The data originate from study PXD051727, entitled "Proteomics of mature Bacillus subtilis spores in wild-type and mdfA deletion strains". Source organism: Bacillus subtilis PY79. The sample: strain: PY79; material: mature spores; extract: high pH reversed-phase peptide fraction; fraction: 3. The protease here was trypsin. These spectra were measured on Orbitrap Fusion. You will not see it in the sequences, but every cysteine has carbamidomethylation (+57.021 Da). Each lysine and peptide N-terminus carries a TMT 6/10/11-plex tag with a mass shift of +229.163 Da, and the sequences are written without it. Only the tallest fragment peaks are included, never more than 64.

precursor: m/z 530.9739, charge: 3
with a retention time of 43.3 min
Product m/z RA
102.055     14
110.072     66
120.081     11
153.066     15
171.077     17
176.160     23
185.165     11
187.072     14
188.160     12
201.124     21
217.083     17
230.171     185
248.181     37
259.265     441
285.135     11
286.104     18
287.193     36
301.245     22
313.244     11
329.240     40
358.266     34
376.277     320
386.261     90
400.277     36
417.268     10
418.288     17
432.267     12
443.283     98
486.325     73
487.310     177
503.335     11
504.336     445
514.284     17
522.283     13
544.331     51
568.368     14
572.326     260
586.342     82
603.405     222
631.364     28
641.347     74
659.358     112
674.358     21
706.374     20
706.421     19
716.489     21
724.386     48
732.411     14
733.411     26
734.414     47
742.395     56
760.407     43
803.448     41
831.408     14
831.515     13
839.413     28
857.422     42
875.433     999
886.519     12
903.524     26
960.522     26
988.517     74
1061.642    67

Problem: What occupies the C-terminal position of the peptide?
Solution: K (lysine).

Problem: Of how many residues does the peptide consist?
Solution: A total of 11 residues.

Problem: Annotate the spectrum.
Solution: {"875.433": "b7+", "504.336": "y2+", "376.277": "y1+", "572.326": "b4+", "603.405": "y3+", "230.171": "tag ion", "487.310": "y2-NH3+", "659.358": "b5+", "443.283": "b3+", "386.261": "b2+", "988.517": "b8+", "641.347": "b5-H2O+", "486.325": "y2-H2O+", "742.395": "b6-H2O+", "544.331": "a4+", "760.407": "b6+", "857.422": "b7-H2O+", "287.193": "b1+", "358.266": "a2+", "631.364": "a5+", "960.522": "a8+", "716.489": "y4+", "217.083": "ES internal", "732.411": "a6+", "187.072": "GE internal", "102.055": "imm E", "831.515": "y5+"}

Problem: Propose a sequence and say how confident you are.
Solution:
1) GVGESTDIVQK [99%]

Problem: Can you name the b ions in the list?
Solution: b1, b2, b3, b4, b5, b6, b7 and b8.

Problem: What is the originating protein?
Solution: Histidine--tRNA ligase (hisS, O32039), residues 53 to 63.

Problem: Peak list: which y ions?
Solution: y1, y2, y3, y4 and y5.